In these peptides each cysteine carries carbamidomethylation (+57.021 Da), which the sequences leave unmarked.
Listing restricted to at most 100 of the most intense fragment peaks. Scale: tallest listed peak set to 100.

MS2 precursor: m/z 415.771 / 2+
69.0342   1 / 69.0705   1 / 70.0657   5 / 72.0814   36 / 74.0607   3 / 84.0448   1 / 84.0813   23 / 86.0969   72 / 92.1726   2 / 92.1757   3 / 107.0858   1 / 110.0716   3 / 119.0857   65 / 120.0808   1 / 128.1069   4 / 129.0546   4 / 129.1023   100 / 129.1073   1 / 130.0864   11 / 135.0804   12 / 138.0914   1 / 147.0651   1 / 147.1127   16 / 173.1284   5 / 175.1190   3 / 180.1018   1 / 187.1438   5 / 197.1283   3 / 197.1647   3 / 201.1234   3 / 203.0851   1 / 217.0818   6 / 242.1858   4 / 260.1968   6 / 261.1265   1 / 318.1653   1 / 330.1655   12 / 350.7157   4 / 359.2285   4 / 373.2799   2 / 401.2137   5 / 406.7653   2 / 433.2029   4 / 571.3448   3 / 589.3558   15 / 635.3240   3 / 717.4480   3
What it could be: {"LKSELIK": 0.75}
Identified fragments: 147.1127 = y1+ | 260.1968 = y2+ | 373.2799 = y3+ | 589.3558 = y5+ | 717.4480 = y6+ | 359.2285 = y6++ | 242.1858 = b2+ | 571.3448 = b5+ | 129.1023 = y1-H2O+ | 130.0864 = y1-NH3+ | 350.7157 = y6-NH3++ | 406.7653 = prec-H2O++ | 330.1655 = internal-SEL | 84.0448 = E-H2O immonium | 84.0813 = K-NH3 immonium | 86.0969 = L/I immonium

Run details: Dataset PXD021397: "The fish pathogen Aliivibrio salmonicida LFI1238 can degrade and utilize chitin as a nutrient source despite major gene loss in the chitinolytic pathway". In terms of species, the sample is from Aliivibrio salmonicida LFI1238. The sample: strain: LFI1238; medium: minimal medium with 1% beta-chitin as sole carbon source; time: mid-exponential phase. The enzyme used for digestion was trypsin. The peptide ions were fragmented by HCD; the mass spectrometer was Q Exactive.